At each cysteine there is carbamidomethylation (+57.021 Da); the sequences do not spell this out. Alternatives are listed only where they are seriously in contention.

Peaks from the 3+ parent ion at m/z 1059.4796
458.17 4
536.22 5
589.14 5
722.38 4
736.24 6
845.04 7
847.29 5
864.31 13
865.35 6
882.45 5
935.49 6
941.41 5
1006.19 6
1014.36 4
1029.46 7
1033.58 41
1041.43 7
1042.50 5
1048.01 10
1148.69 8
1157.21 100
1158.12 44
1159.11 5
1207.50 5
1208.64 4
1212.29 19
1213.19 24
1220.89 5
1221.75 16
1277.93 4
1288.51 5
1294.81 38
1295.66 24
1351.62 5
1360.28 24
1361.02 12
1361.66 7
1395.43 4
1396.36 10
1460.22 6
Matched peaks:
ion	m/z
y8	941.41
y10	1207.50
y21 2+	1157.21
y22 2+	1220.89
y23 2+	1294.81
y24 2+	1360.28
y26 2+	1460.22
b4	458.17
b5	589.14
b6	736.24
b7	864.31
y6-NH3	722.38
y22-H2O 2+	1212.29
b7-NH3	847.29
b7 isotope	865.35
y10 isotope	1208.64
Call: CPEAMFQPSFLGMESSGLHETTFNSIMK, probability 90%
Modified residues: only the fixed ones; Elemental formula: C138H210N34O44S4; Theoretical neutral mass: 3175.4123 Da; Error: +1.5 ppm; Share of listed intensity explained: 48%; Bond coverage: 7 of 27; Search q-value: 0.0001; Source protein: Actin (CGI_10003490, K1Q0U8); Neutral mass: 3175.417 Da; Order not shown by the fragments: C1-P2, E3-A4, P8-L18, H19-E20, T21-K28

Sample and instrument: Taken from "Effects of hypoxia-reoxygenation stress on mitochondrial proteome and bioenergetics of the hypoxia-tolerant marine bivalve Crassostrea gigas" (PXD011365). The sample comes from Magallana gigas. The digesting enzyme was trypsin. Fragment masses are of low resolution, good to about 0.5 m/z.